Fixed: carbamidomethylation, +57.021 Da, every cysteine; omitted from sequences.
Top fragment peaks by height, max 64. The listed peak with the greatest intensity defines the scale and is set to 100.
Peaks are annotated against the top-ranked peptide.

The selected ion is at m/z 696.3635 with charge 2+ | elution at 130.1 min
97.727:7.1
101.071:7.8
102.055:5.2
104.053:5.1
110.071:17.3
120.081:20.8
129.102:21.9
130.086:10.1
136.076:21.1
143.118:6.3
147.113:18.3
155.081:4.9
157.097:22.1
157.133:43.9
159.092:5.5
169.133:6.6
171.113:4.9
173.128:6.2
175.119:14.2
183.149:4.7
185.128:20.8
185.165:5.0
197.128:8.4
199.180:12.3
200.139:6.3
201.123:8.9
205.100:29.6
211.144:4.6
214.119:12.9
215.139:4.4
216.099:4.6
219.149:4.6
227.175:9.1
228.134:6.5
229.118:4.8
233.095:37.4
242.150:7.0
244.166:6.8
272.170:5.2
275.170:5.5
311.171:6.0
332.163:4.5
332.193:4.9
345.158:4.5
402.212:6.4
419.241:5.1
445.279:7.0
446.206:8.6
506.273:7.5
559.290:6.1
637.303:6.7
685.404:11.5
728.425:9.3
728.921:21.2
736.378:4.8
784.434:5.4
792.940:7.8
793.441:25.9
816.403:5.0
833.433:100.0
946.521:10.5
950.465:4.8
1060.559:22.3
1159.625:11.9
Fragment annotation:
175.119 → y1 +R
419.241 → y3 +PF
506.273 → y4 +S
637.303 → y5 +M
736.378 → y6 +V
833.433 → y7 +P
946.521 → y8 +L
1060.559 → y9 +N
1159.625 → y10 +V
233.095 → b2 +TM
332.163 → b3 +V
446.206 → b4 +N
559.290 → b5 +L
402.212 → y3-NH3
816.403 → y7-NH3
205.100 → a2
345.158 → MVN internal
104.053 → M immonium
120.081 → F immonium
Hits: {"TMVNLPVMSPFR": 0.99}
Elemental formula: C62H102N16O16S2; Monoisotopic mass: 1390.7101 Da; Intensity explained: 41%; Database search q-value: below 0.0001; Protein: Inositol-trisphosphate 3-kinase A (Itpka, Q8R071); Order taken from the database: T1-M2, P10-F11

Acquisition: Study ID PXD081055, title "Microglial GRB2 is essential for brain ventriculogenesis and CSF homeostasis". This one is from Mus musculus. Enzyme: trypsin. Instrument = Q Exactive Plus; fragmentation = HCD.